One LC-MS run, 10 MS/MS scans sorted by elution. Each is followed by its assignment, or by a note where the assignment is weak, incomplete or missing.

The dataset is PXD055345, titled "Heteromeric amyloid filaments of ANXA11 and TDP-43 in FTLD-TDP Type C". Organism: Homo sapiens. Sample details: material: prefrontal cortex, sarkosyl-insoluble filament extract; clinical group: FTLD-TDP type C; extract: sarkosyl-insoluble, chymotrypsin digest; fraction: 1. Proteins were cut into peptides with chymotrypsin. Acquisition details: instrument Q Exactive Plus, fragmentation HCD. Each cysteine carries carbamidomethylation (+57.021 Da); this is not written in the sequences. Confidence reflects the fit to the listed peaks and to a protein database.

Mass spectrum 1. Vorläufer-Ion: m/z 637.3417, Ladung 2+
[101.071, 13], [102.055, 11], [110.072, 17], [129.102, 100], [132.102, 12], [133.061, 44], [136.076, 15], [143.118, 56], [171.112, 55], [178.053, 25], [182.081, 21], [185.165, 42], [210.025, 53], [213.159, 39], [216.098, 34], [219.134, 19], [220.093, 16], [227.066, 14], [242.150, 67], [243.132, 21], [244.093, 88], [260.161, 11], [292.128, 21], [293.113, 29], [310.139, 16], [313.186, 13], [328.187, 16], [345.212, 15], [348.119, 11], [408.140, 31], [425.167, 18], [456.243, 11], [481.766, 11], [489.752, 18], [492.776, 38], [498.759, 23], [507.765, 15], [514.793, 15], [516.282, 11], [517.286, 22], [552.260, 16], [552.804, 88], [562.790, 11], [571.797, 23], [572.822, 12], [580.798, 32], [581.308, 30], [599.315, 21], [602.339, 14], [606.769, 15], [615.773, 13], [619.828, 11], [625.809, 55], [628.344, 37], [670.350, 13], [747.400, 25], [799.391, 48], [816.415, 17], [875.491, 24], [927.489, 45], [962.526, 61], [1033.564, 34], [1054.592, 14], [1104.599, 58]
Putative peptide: ERLAEAEKSQL - 98%
Error: +1.2 ppm | Protein match: Flotillin-1 (FLOT1, O75955) | Organism: Homo sapiens | Measured neutral mass: 1272.669 Da
Labelled peaks:
| m/z | ion |
|---|---|
| 242.15 | y2-H2O |
| 799.39 | b7 |
| 927.49 | b8 |
| 628.34 | precursor-H2O++ |
| 581.31 | b5-H2O |
| 571.80 | b10++ |
| 498.76 | b9-H2O++ |
| 599.32 | b5 |
| 243.13 | y2-NH3 |
| 507.77 | b9++ |
| 101.07 | imm. Q |
| 670.35 | b6 |
| 132.10 | y1 |
| 572.82 | y10++ |
| 562.79 | b10-H2O++ |
| 102.06 | a1 |
| 260.16 | y2 |

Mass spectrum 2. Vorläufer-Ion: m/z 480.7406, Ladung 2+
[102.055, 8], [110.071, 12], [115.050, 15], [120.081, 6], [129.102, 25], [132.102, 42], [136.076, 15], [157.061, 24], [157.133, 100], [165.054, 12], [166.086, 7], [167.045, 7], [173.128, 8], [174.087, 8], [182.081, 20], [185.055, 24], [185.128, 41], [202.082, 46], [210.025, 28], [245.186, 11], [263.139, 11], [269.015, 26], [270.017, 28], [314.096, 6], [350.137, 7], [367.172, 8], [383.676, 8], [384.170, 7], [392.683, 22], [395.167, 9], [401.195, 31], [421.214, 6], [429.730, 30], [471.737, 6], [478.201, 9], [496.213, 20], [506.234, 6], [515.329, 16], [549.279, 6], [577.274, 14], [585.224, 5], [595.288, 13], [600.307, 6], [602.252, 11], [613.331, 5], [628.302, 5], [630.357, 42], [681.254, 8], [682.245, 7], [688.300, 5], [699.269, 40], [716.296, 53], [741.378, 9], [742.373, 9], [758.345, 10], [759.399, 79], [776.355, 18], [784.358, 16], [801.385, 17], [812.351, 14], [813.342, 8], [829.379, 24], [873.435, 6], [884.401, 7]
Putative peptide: SNEDRNLL - 99%
Error: -0.6 ppm | Protein match: 14-3-3 protein eta (YWHAH, Q04917) | Organism: Homo sapiens | Measured neutral mass: 959.467 Da
Labelled peaks:
| m/z | ion |
|---|---|
| 759.40 | y6 |
| 716.30 | b6 |
| 202.08 | b2 |
| 132.10 | y1 |
| 630.36 | y5 |
| 699.27 | b6-NH3 |
| 829.38 | b7 |
| 185.06 | b2-NH3 |
| 801.39 | a7 |
| 515.33 | y4 |
| 812.35 | b7-NH3 |
| 245.19 | y2 |
| 602.25 | b5 |
| 742.37 | y6-NH3 |
| 102.06 | imm. E |
| 174.09 | a2 |
| 350.14 | b6-NH3++ |
| 471.74 | precursor-H2O++ |
| 314.10 | b3-NH3 |
| 873.44 | y7 |
| 585.22 | b5-NH3 |
| 613.33 | y5-NH3 |
| 688.30 | a6 |

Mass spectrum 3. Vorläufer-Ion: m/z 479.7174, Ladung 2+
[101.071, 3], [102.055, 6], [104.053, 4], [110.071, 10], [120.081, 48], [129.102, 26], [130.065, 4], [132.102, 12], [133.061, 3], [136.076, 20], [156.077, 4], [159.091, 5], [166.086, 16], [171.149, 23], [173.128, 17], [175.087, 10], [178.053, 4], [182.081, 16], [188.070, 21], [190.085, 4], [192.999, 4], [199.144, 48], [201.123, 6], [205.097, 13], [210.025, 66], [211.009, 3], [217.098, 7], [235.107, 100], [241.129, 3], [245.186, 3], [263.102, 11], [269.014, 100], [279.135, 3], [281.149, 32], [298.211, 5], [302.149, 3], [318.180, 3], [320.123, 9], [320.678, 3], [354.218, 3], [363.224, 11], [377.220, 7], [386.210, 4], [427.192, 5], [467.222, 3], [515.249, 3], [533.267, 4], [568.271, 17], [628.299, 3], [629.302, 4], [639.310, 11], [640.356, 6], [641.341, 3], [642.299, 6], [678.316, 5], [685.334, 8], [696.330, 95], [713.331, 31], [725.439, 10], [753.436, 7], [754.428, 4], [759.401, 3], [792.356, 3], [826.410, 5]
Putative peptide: DFGATREY - 95%
Error: +1.1 ppm | Protein match: Atypical kinase COQ8A, mitochondrial (COQ8A, Q8NI60) | Organism: Homo sapiens | Measured neutral mass: 957.420 Da
Labelled peaks:
| m/z | ion |
|---|---|
| 235.11 | a2 |
| 696.33 | y6 |
| 120.08 | imm. F |
| 136.08 | imm. Y |
| 568.27 | y4 |
| 182.08 | y1 |
| 263.10 | b2 |
| 639.31 | y5 |
| 320.12 | b3 |
| 102.06 | imm. E |
| 678.32 | y6-H2O |
| 467.22 | y3 |

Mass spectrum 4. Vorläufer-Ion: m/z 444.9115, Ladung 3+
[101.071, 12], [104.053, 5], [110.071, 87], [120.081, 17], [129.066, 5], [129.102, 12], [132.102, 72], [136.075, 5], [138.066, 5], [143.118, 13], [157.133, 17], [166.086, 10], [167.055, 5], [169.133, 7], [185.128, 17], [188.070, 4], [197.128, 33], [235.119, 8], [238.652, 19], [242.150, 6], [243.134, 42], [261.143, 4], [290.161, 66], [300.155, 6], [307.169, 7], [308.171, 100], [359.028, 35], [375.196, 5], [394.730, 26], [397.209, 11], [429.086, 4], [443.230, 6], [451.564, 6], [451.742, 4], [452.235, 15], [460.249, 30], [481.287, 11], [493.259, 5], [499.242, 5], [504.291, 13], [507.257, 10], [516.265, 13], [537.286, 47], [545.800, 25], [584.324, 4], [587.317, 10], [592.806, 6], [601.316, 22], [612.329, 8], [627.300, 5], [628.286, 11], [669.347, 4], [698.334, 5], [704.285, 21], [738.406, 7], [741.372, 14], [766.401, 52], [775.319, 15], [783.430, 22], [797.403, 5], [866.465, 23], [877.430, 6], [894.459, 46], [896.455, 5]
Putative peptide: GIHPVAGRMPGQL - 99%
Error: -0.4 ppm | Protein match: NAD(P) transhydrogenase, mitochondrial (NNT, Q13423) | Organism: Homo sapiens | Measured neutral mass: 1331.713 Da
Labelled peaks:
| m/z | ion |
|---|---|
| 308.17 | b3 |
| 110.07 | imm. H |
| 132.10 | y1 |
| 290.16 | b3-H2O |
| 537.29 | b11++ |
| 243.13 | y2-NH3 |
| 197.13 | internal PV |
| 460.25 | b9++ |
| 394.73 | b8++ |
| 601.32 | b12++ |
| 741.37 | y7-NH3 |
| 504.29 | b5 |
| 143.12 | a2 |
| 101.07 | imm. Q |
| 397.21 | y4-NH3 |
| 481.29 | internal PVAGR |
| 612.33 | internal PVAGRM |
| 235.12 | internal HP |
| 169.13 | internal PV-CO |
| 592.81 | b12-NH3++ |
| 242.15 | y2-H2O |
| 300.16 | y3-NH3 |
| 129.07 | internal AG |
| 104.05 | imm. M |

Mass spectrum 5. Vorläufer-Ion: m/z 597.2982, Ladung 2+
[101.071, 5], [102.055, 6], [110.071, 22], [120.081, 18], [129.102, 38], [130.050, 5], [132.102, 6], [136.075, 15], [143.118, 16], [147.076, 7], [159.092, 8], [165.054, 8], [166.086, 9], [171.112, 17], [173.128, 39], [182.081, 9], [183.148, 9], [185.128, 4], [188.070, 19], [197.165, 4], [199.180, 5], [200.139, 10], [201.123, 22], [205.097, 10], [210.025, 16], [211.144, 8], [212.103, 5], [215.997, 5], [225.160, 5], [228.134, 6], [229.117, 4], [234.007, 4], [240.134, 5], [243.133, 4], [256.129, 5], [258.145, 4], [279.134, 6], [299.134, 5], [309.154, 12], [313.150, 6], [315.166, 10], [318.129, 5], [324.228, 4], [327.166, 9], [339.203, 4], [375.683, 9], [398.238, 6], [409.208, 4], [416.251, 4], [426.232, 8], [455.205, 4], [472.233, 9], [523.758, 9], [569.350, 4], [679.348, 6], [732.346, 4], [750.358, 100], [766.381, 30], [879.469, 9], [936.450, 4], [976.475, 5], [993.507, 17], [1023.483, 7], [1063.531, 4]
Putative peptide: GLSSVPSMRPY - 90%
Error: -7.7 ppm | Protein match: Very long chain fatty acid elongase 5 (ELOVL5, Q9NYP7) | Organism: Homo sapiens | Measured neutral mass: 1192.582 Da
Labelled peaks:
| m/z | ion |
|---|---|
| 750.36 | y6 |
| 171.11 | b2 |
| 143.12 | a2 |
| 136.08 | imm. Y |
| 327.17 | b4-H2O |
| 182.08 | y1 |
| 472.23 | internal PSMR |
| 375.68 | y6++ |
| 426.23 | b5-H2O |
| 1023.48 | y9 |
| 279.13 | y2 |
| 240.13 | b3-H2O |
| 936.45 | y8 |
| 258.15 | b3 |
| 732.35 | y6-H2O |

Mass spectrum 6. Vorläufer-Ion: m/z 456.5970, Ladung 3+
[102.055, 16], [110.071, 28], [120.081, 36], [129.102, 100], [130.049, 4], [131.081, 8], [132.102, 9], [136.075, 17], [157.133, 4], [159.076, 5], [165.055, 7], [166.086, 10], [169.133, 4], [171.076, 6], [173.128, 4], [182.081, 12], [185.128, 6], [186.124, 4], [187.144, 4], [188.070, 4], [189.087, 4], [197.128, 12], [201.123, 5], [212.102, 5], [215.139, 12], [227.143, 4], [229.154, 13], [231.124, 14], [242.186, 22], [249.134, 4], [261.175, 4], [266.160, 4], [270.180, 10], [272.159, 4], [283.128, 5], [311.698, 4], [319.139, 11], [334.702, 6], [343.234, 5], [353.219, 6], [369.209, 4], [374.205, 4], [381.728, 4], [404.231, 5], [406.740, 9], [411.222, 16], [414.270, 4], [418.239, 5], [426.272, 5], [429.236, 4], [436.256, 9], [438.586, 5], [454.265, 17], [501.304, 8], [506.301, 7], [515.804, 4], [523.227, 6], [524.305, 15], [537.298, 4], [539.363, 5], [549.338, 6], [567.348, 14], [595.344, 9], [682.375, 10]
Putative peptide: EIKTITSALKTY - 99%
Error: -1.2 ppm | Protein match: Rho GTPase-activating protein 26 (ARHGAP26, Q9UNA1) | Organism: Homo sapiens | Measured neutral mass: 1366.769 Da
Labelled peaks:
| m/z | ion |
|---|---|
| 454.27 | b4-H2O |
| 136.08 | imm. Y |
| 102.06 | a1 |
| 411.22 | y3 |
| 524.31 | y4 |
| 567.35 | b5-H2O |
| 182.08 | y1 |
| 215.14 | a2 |
| 682.38 | y6 |
| 595.34 | y5 |
| 506.30 | y4-H2O |
| 334.70 | b6-H2O++ |
| 353.22 | b3-H2O |
| 343.23 | a3 |
| 283.13 | y2 |
| 272.16 | internal SAL |
| 414.27 | internal ALKT |

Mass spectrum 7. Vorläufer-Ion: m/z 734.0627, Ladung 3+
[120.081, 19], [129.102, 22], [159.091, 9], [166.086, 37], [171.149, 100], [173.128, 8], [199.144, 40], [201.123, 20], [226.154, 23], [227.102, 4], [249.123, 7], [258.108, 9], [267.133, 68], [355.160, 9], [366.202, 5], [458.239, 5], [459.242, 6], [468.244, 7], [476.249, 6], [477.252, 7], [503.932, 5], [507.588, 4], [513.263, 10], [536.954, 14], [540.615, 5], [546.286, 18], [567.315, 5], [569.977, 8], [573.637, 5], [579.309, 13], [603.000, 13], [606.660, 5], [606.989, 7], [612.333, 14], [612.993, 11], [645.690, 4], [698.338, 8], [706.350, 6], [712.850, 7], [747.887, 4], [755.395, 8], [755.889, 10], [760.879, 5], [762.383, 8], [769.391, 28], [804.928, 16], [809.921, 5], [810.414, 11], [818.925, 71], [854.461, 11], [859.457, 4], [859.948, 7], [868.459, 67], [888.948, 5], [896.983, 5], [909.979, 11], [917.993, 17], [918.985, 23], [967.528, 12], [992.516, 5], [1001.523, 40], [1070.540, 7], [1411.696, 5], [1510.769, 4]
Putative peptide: VVPKPRSECSKPEQLVVTF - 90%
Error: -2.7 ppm | Protein match: Solute carrier family 25 member 3 (SLC25A3, Q00325) | Organism: Homo sapiens | Measured neutral mass: 2199.166 Da
Labelled peaks:
| m/z | ion |
|---|---|
| 171.15 | a2 |
| 267.13 | y2 |
| 868.46 | b15++ |
| 1001.52 | y17++ |
| 199.14 | b2 |
| 166.09 | y1 |
| 226.15 | internal PK |
| 201.12 | internal VT |
| 120.08 | imm. F |
| 917.99 | b16++ |
| 967.53 | b17++ |
| 258.11 | internal EQ |
| 355.16 | internal PEQ |
| 173.13 | internal VT-CO |
| 249.12 | y2-H2O |
| 859.95 | b15-NH3++ |
| 468.24 | internal PEQL |
| 567.32 | internal PEQLV |
| 366.20 | y3 |
| 992.52 | y17-H2O++ |
| 888.95 | y15++ |
| 227.10 | internal PE |
| 747.89 | b13++ |
| 859.46 | b15-H2O++ |

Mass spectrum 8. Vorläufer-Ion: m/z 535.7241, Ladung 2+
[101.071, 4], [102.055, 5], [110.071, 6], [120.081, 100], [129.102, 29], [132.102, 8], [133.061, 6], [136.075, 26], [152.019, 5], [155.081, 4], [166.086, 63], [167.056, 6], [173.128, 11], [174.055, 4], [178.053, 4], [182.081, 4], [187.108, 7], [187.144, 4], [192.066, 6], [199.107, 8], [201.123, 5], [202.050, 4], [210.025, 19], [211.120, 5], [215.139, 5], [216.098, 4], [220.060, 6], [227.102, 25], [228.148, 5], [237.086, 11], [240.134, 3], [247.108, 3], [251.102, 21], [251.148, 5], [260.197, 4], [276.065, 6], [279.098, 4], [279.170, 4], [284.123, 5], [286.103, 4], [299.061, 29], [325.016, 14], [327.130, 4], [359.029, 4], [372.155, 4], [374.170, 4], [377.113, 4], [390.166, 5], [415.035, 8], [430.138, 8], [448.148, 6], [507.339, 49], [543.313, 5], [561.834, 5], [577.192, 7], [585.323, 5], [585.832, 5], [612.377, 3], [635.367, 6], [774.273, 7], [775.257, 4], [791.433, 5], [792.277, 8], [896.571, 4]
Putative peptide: DCTAENTLF - 95%
Error: -4.6 ppm | Protein match: P2Y purinoceptor 12 (P2RY12, Q9H244) | Organism: Homo sapiens | Measured neutral mass: 1069.434 Da
Labelled peaks:
| m/z | ion |
|---|---|
| 120.08 | imm. F |
| 166.09 | y1 |
| 430.14 | b4-H2O |
| 792.28 | b7 |
| 774.27 | b7-H2O |
| 577.19 | b5 |
| 276.07 | b2 |
| 448.15 | b4 |
| 102.06 | imm. E |
| 377.11 | b3 |
| 775.26 | b7-NH3 |
| 279.17 | y2 |

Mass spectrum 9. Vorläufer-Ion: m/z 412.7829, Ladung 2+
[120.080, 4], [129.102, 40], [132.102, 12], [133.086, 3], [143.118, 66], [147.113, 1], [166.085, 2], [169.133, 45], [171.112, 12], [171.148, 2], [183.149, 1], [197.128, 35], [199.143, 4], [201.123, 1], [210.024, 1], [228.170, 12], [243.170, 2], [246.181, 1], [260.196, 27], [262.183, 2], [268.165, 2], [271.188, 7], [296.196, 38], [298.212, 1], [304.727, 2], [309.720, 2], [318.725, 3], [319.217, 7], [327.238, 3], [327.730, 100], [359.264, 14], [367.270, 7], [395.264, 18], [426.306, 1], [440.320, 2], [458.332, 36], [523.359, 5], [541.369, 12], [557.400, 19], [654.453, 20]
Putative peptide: GLPVVVKL - 99%
Error: -2.3 ppm | Protein match: Catenin beta-1 (CTNNB1, P35222) | Organism: Homo sapiens | Measured neutral mass: 823.551 Da
Labelled peaks:
| m/z | ion |
|---|---|
| 327.73 | y6++ |
| 143.12 | a2 |
| 169.13 | internal PV-CO |
| 296.20 | internal PVV |
| 458.33 | y4 |
| 197.13 | internal PV |
| 260.20 | y2 |
| 654.45 | y6 |
| 557.40 | y5 |
| 395.26 | internal PVVV |
| 359.26 | y3 |
| 228.17 | internal VK |
| 171.11 | b2 |
| 132.10 | y1 |
| 319.22 | y6-NH3++ |
| 523.36 | internal PVVVK |
| 199.14 | internal VV |
| 327.24 | internal VVK |
| 243.17 | y2-NH3 |
| 171.15 | internal VV-CO |
| 440.32 | y4-H2O |
| 268.17 | b3 |
| 298.21 | internal VVV |
| 426.31 | internal VVVK |

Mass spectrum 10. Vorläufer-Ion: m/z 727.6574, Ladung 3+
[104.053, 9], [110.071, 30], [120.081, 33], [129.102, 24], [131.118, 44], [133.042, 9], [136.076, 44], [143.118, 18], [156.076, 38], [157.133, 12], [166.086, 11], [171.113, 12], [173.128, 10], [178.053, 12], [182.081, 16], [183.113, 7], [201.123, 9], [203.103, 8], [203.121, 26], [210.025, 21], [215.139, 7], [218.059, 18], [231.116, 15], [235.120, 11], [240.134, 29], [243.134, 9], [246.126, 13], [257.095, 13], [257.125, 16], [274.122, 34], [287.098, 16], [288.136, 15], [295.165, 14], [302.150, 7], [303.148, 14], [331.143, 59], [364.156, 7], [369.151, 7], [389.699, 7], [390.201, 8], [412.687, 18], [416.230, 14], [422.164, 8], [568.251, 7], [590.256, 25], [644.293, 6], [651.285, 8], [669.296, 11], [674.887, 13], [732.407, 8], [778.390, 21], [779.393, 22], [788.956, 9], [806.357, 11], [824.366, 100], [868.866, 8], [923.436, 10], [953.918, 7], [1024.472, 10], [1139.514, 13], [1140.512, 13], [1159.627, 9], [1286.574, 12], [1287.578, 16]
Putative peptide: no peptide assigned
Measured neutral mass: 2179.950 Da